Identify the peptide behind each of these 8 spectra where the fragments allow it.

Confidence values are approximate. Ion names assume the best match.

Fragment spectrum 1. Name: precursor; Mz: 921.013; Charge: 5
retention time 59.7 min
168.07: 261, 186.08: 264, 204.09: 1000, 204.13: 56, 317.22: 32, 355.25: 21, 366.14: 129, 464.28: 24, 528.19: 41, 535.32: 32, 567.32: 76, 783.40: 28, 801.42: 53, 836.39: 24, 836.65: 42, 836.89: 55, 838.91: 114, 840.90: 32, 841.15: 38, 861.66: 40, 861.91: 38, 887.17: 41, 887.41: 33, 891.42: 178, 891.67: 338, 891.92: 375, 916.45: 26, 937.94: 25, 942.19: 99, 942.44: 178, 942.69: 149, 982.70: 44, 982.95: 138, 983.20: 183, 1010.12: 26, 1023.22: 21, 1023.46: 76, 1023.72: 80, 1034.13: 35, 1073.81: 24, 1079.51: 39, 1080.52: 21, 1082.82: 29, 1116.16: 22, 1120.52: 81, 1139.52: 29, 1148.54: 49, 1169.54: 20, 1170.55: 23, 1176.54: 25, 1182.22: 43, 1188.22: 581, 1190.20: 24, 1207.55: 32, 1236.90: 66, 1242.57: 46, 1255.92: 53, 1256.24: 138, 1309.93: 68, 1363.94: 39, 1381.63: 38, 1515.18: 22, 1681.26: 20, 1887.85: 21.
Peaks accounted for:
204.09  HexNAc
1188.22  Y1+++
891.92  Y1++++ 13C2
891.67  Y1++++ 13C
186.08  HexNAc-H2O
168.07  HexNAc-2H2O
983.20  Y3++++ 13C2
891.42  Y1++++
942.44  b24+++
982.95  Y3++++ 13C
1256.24  Y2+++ 13C
366.14  HexHexNAc
838.91  b15++
942.19  Y2++++
1120.52  Y0+++
1023.72  Y4++++ 13C2
567.32  b5
1023.46  Y4++++ 13C
1309.93  Y3+++
1236.90  Y1+Fuc+++
204.13  y2
801.42  y7
1255.92  Y2+++
982.70  Y3++++
528.19  Hex2HexNAc
1079.51  y9
1363.94  Y4+++
887.41  b16-NH3++
317.22  y3
535.32  y5
1207.55  y10
1139.52  y19++
783.40  b7
916.45  y8
464.28  y4
355.25  b3
1023.22  Y4++++
Candidate: VVRPDSELGERPPEDN[+1241.4545]QSFQYDHEAFLGK - 90%
Intensity explained: 84%; Source protein: Reticulocalbin-1 (RCN1, Q15293); Protein's organism: Homo sapiens

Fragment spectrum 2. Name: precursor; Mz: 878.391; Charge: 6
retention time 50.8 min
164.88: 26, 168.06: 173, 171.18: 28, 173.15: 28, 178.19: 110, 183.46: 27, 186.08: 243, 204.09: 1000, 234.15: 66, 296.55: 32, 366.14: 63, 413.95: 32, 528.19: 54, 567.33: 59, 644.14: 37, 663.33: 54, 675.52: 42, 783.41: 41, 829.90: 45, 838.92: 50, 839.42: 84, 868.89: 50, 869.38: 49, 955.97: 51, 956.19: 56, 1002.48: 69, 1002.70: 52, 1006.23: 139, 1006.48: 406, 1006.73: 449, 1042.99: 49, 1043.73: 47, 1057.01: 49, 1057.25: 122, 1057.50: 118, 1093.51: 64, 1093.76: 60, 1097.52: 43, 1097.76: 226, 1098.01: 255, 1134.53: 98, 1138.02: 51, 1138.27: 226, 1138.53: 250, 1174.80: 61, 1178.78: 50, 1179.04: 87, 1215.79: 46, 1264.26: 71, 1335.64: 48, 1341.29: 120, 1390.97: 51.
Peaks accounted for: no ion series assigned
Candidate: not identified

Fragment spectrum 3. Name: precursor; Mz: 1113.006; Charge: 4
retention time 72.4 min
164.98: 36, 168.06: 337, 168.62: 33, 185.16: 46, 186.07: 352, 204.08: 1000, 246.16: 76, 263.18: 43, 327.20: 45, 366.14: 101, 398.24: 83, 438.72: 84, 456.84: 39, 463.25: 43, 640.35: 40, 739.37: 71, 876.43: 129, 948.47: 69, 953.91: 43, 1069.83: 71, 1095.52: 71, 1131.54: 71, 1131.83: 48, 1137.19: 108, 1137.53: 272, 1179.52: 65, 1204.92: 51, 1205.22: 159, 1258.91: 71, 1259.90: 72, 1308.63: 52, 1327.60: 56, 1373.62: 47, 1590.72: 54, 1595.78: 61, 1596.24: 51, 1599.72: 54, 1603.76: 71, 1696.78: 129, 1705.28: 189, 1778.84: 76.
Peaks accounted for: no ion series assigned
Candidate: unidentified

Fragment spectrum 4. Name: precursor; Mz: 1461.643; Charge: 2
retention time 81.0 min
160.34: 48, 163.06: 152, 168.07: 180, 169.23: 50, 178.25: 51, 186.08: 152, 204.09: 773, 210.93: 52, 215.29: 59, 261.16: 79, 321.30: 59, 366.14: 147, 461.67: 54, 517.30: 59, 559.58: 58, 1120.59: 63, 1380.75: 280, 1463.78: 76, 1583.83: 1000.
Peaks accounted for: no ion series assigned
Candidate: unassigned

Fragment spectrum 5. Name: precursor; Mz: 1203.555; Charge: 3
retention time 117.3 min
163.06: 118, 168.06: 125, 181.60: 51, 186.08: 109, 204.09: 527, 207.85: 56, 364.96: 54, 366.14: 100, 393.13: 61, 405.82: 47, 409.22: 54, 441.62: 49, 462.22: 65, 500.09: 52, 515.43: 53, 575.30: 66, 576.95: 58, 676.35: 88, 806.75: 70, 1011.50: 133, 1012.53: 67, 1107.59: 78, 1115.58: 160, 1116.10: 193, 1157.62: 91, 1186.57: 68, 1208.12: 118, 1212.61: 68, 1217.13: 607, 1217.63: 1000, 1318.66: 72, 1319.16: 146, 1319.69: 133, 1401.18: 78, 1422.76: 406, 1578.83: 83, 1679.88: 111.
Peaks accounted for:
1217.63  Y1++ 13C
1217.13  Y1++
204.09  HexNAc
1422.76  y12
1115.58  Y0++
1319.16  Y2++ 13C
168.06  HexNAc-2H2O
1679.88  y15
186.08  HexNAc-H2O
366.14  HexHexNAc
1578.83  y14
1318.66  Y2++
1212.61  y10
409.22  y3
Candidate: LN[+1378.4757]VSHTGVPLGEEYILVFSR - 90%
Intensity explained: 66%; Source protein: Protein O-linked-mannose beta-1,4-N-acetylglucosaminyltransferase 2 (POMGNT2, Q8NAT1); Protein's organism: Homo sapiens

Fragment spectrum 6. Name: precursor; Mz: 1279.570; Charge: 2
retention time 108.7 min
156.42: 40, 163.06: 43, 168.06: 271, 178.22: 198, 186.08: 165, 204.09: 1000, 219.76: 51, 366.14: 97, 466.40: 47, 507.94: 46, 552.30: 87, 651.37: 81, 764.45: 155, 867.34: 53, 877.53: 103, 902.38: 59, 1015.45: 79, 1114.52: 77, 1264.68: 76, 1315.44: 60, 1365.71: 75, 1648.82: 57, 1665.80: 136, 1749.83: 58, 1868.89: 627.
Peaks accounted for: no ion series assigned
Candidate: unidentified

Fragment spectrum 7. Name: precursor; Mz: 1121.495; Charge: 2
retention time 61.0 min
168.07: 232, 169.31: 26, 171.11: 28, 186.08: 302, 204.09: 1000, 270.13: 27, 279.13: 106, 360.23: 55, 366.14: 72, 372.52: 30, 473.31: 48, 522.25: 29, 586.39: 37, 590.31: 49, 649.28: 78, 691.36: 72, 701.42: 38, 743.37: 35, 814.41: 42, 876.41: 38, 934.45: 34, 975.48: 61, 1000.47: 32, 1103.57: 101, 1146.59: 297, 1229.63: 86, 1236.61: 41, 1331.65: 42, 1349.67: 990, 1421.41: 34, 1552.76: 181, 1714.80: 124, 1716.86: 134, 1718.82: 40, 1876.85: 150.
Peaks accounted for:
204.09  HexNAc
1349.67  Y1
186.08  HexNAc-H2O
1146.59  Y0
168.07  HexNAc-2H2O
1552.76  Y2
1876.85  Y4
1714.80  Y3
366.14  HexHexNAc
691.36  y5
590.31  y4
814.41  b7
743.37  b6
934.45  y7
1000.47  b8
Candidate: VIN[+1095.3966]ETWAWK - 90%
Intensity explained: 77%; Source protein: Hypoxia up-regulated protein 1 (HYOU1, Q9Y4L1); Protein's organism: Homo sapiens

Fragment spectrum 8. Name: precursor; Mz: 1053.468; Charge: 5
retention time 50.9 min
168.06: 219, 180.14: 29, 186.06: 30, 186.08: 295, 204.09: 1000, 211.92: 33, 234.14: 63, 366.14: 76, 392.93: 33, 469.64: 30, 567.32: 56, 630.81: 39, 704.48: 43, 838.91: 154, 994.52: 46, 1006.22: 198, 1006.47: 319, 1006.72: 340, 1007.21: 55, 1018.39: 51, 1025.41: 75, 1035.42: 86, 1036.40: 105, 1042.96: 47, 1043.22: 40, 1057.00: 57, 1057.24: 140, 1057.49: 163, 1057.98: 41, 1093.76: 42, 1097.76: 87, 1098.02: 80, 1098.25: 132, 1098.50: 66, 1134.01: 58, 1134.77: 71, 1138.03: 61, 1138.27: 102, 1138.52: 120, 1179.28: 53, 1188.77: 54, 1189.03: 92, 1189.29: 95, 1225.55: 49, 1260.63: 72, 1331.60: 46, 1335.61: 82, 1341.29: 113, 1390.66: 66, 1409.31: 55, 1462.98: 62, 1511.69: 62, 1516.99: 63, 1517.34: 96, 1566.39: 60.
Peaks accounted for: no ion series assigned
Candidate: no reliable match

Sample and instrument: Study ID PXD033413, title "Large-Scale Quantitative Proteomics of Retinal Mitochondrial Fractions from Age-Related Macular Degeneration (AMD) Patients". In terms of species, the sample is from Homo sapiens. Proteolysis: trypsin. Mass spectrometer: Orbitrap Fusion Lumos.